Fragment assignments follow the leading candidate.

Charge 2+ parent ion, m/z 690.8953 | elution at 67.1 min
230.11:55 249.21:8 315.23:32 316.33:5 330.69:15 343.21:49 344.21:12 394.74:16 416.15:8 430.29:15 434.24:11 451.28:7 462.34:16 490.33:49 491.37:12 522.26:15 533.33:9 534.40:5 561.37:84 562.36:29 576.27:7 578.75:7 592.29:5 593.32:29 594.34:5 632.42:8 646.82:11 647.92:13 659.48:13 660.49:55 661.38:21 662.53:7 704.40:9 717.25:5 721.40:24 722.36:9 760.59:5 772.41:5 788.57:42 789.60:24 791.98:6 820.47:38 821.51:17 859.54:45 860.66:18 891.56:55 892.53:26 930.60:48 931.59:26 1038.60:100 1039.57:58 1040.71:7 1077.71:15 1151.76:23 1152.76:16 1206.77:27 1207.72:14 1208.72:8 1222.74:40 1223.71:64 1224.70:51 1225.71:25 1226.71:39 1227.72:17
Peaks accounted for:
315.23: a1
343.21: b1
434.24: y3-NH3
451.28: y3
462.34: a2
490.33: b2
491.37: b2 isotope
522.26: y4
533.33: a3
561.37: b3
562.36: b3 isotope
576.27: y5-NH3
593.32: y5
594.34: y5 isotope
632.42: a4
660.49: b4
661.38: b4 isotope
704.40: y6-NH3
721.40: y6
722.36: y6 isotope
760.59: a5
788.57: b5
789.60: b5 isotope
820.47: y7
821.51: y7 isotope
859.54: b6
860.66: b6 isotope
891.56: y8
892.53: y8 isotope
930.60: b7
931.59: b7 isotope
1038.60: y9
1039.57: y9 isotope
1077.71: b8
1206.77: b9
1207.72: b9 isotope
Matches:
- (tmt)-LFAVQAAFER (0.99)
Elemental formula: C62[13C]4H102N15[15N]O16
Calculated monoisotopic mass: 1379.7764 Da
Error: -0.3 ppm
Explained intensity: 68%
Bond coverage: 9 of 9
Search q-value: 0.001
Protein: Carbamoyl-phosphate synthase (glutamine-hydrolyzing) (PECAL_3P22990, A0A8J2SSL2)
Species: Pelagomonas calceolata
Stretches of unproven order: none

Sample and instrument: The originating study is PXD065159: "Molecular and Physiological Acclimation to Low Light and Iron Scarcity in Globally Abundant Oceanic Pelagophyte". The biological material was derived from Pelagomonas calceolata. The sample: strain: CCMP1756; material: cells; medium: Aquil synthetic seawater; mixed conditions: iron replete, deplete and resupply at high and low light, day and night, plus pooled reference; fraction: 10. The enzyme used for digestion was trypsin. Acquisition details: instrument LTQ Orbitrap Velos, fragmentation CID. Fragment tolerance: 0.5 m/z.